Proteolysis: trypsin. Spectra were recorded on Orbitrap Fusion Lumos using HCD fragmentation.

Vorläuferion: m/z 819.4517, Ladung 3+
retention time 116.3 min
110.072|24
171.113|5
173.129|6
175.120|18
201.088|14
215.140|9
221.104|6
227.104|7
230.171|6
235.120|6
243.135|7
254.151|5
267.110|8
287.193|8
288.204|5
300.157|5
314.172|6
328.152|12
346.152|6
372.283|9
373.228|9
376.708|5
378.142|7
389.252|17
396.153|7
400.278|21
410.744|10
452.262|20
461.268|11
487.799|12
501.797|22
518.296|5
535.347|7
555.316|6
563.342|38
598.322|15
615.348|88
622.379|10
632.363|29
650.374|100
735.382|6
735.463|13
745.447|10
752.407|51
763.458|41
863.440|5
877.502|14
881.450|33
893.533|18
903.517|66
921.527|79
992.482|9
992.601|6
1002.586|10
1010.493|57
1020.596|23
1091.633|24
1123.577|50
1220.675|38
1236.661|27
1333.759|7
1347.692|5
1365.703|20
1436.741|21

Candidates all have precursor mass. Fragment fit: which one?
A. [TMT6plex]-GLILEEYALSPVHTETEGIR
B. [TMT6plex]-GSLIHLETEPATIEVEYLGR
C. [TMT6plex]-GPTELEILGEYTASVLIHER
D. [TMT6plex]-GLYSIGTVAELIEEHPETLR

[TMT6plex]-GLYSIGTVAELIEEHPETLR, listed as D.

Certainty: secure
Fragment annotation: 650.374 (b4), 615.348 (y5), 921.527 (b7), 903.517 (b7-H2O), 1010.493 (y8), 752.407 (y6), 1123.577 (y9), 763.458 (b5), 1220.675 (b10), 563.342 (b3), 881.450 (y7), 632.363 (b4-H2O), 1236.661 (y10), 110.072 (immonium H), 1091.633 (b9), 1020.596 (b8), 1436.741 (y12), 400.278 (b2), 1365.703 (y11), 893.533 (a7), 175.120 (y1), 389.252 (y3), 598.322 (y5-NH3), 201.088 (int AE), 735.463 (a5), 328.152 (int PET), 745.447 (b5-H2O), 622.379 (a4), 1002.586 (b8-H2O), 992.482 (y8-H2O), 215.140 (int TL), 372.283 (a2), 287.193 (b1), 267.110 (int EH), 243.135 (int EL), 1333.759 (b11), 535.347 (a3), 396.153 (int EEH), 227.104 (int PE), 378.142 (int EEH-H2O), 230.171 (tag ion), 235.120 (int HP), 314.172 (int AEL), 735.382 (y6-NH3), 992.601 (a8), 171.113 (int IG), 863.440 (y7-H2O), 518.296 (y4), 376.708 (y6++), 300.157 (int VAE), 288.204 (y2), 1347.692 (y11-H2O)